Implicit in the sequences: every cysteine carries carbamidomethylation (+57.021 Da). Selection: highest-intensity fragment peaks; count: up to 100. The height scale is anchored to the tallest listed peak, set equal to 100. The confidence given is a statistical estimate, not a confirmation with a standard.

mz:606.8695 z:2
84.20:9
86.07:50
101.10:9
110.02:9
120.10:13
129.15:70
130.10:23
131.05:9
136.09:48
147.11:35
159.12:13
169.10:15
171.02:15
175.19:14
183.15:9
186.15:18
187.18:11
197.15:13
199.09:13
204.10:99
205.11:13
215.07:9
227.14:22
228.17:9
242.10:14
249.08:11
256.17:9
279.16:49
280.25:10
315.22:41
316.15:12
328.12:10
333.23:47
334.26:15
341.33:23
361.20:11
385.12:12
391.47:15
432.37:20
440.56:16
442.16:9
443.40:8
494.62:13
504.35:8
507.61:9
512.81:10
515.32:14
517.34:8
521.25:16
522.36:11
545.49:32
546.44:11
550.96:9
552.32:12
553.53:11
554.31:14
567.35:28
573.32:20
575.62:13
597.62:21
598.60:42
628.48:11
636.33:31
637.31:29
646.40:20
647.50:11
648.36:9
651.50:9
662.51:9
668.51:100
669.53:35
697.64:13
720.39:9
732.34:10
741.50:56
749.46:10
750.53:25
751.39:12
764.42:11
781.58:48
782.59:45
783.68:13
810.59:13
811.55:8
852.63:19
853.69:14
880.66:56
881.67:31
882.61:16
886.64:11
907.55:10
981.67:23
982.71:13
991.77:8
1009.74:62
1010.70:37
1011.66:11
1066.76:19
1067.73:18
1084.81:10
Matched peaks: y1 147.11, y2 204.10, y3 333.23, y4 432.37, y5 545.49, y8 886.64, b6 668.51, b7 781.58, b8 880.66, b9 1009.74, b10 1066.76, y3-18 315.22, b6-17 651.50, a1 or y1-18 129.15, imm(L/I) 86.07, y5 M+1 546.44, b6 M+1 669.53, b8 M+1 881.67, b9 M+1 1010.70
First choice: RAVLLDLVEGK
Estimated confidence: 0.99
Also possible: none
Modified residues: none; Elemental formula: C54H97N15O16; Calculated monoisotopic mass: 1211.7238 Da; Precursor mass error: +0.6 ppm; Matched intensity: 39%; Species: Toxoplasma gondii; Residues whose order the peaks leave open: R1-V3, L4-D6

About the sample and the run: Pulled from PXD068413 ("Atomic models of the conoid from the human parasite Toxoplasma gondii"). The material is from Toxoplasma gondii. The protein sample was treated with trypsin for digestion. Spectra were acquired on Orbitrap Eclipse. The fragment scans are low resolution (about ±0.5 m/z).